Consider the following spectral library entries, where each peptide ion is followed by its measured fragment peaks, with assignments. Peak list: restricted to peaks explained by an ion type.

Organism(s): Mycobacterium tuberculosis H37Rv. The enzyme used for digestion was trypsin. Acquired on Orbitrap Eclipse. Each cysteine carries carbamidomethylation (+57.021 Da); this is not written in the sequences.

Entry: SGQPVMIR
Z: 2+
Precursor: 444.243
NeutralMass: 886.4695
peaks:
  615.366: 100  # y5+
  175.119: 25  # y1+
  518.307: 16  # y4+
  419.244: 15  # y3+
  145.061: 15  # b2+
  328.170: 9  # internal-PVM
  117.066: 7  # a2+
  273.120: 7  # b3+
  308.186: 7  # y5++
  288.203: 5  # y2+
  598.340: 5  # y5-NH3+
  726.401: 4  # y6-NH3+
  158.092: 4  # y1-NH3+
  271.177: 4  # y2-NH3+
  401.231: 3  # y3-H2O+
Posterior probability: 99%

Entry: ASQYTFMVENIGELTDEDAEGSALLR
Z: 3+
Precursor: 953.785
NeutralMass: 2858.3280
peaks:
  1081.509: 100  # y20++
  1276.602: 71  # y12+
  616.381: 68  # y6+
  816.460: 67  # y8+
  931.485: 59  # y9+
  175.119: 59  # y1+
  1175.560: 54  # y11+
  1060.527: 53  # y10+
  745.421: 47  # y7+
  316.114: 44  # internal-EDA
  187.072: 38  # internal-GE
  300.157: 32  # internal-IGE
  1284.601: 32  # b11+
  159.076: 25  # b2+
  120.081: 23  # imm. F
  287.135: 22  # b3+
  136.076: 22  # imm. Y
  288.204: 21  # y2+
  1389.682: 20  # y13+
  680.306: 20  # b6-H2O+
  201.088: 19  # internal-AE
  229.118: 19  # internal-VE
  228.136: 19  # internal-NI
  269.124: 17  # b3-H2O+
  401.201: 17  # internal-GELT
  343.160: 14  # internal-VEN
  271.175: 14  # y2-NH3+
  751.353: 14  # y14-NH3++
Posterior probability: 99%

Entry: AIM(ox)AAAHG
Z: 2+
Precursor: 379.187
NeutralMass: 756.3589
peaks:
  157.133: 100  # a2+
  213.098: 73  # y2+
  110.071: 40  # imm. H
  509.247: 22  # y6-CH4SO+
  284.136: 21  # y3+
  426.210: 18  # y5+
  185.128: 16  # b2+
  573.246: 15  # y6+
  290.117: 11  # internal-M(ox)AA
  280.141: 10  # internal-AAH
  355.170: 8  # y4+
  332.165: 7  # b3+
  195.088: 6  # y2-H2O+
Posterior probability: 99%

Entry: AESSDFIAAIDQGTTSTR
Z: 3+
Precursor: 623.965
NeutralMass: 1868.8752
peaks:
  865.401: 100  # y8+
  622.317: 87  # y6+
  750.370: 65  # y7+
  1120.556: 36  # y11+
  173.092: 34  # a2+
  733.350: 33  # y7-NH3+
  175.119: 26  # y1+
  565.297: 26  # y5+
  978.484: 25  # y9+
  1049.520: 25  # y10+
  201.087: 21  # b2+
  464.248: 20  # y4+
  120.081: 20  # imm. F
  848.382: 19  # y8-NH3+
  847.390: 19  # y8-H2O+
Posterior probability: 99%